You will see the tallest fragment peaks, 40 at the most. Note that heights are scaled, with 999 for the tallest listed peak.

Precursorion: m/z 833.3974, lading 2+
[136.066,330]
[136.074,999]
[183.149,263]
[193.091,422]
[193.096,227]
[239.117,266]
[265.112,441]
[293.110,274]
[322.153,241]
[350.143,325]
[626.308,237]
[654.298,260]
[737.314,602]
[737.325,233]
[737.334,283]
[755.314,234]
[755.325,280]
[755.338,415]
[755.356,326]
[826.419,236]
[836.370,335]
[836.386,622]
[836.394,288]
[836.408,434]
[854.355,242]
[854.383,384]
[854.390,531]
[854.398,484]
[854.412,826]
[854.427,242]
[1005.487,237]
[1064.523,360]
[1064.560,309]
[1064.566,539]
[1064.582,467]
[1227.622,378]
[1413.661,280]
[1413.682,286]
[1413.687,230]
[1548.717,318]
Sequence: SGDGVTHTVPIYEGYA
Posterior probability: 90%
Close rivals: none close
Formula: C74H108N18O26
Explained intensity: 29%
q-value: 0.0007
Matched peaks: b7 at 654.298; b8 +T at 755.338; b9 +V at 854.398; b11 +PI at 1064.523; b12 +Y at 1227.622; b14 +EG at 1413.661; b8-18 at 737.325; b9-18 at 836.386; a9 at 826.419; imm(Y) at 136.074

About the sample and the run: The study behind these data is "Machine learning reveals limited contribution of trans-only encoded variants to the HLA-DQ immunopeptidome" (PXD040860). Sample organism: Homo sapiens. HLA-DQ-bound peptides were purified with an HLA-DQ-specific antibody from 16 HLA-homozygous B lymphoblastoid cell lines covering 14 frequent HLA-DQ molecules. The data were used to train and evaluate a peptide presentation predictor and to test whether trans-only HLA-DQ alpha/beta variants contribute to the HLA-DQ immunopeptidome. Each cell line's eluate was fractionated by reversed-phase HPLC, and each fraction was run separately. Sample conditions: run type: fraction series; strain: IHW09031; material: HLA-homozygous B lymphoblastoid cells; medium: RPMI with 15% fetal bovine serum and sodium pyruvate; extract: HLA-DQ-bound peptides (SPVL3 antibody affinity eluate); fraction: RP-HPLC fraction 20. Enzyme: none (no digestion step). The instrument in this experiment was TripleTOF 5600.